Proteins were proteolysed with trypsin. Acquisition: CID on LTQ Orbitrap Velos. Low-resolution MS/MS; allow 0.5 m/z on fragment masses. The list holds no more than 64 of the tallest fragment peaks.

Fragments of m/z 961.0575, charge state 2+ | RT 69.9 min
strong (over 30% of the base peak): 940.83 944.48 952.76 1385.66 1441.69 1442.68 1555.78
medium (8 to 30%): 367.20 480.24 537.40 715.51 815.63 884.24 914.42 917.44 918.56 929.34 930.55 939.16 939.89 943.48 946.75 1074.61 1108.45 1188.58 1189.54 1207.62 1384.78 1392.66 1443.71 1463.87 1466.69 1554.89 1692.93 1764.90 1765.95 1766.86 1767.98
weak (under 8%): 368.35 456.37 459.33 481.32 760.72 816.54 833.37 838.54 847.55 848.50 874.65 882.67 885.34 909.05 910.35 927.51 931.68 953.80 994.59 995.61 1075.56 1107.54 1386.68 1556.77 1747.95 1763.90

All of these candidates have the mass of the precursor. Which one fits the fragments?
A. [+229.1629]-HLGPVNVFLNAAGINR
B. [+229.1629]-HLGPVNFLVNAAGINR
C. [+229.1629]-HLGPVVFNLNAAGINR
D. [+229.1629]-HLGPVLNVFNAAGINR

B. Matching the b and y ions to the spectrum gives 14 for A, 16 for B, 11 for C and 13 for D.

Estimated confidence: almost certain
Annotation:
| m/z | ion |
|---|---|
| 459.33 | y4 |
| 927.51 | y9 |
| 1074.61 | y10 |
| 1188.58 | y11 |
| 1384.78 | y13 |
| 1441.69 | y14 |
| 1554.89 | y15 |
| 367.20 | b1 |
| 480.24 | b2 |
| 537.40 | b3 |
| 847.55 | b6 |
| 994.59 | b7 |
| 1107.54 | b8 |
| 715.51 | b5-H2O or y7 |
| 368.35 | b1 iso1 |
| 481.32 | b2 iso1 |
| 1075.56 | y10 iso1 |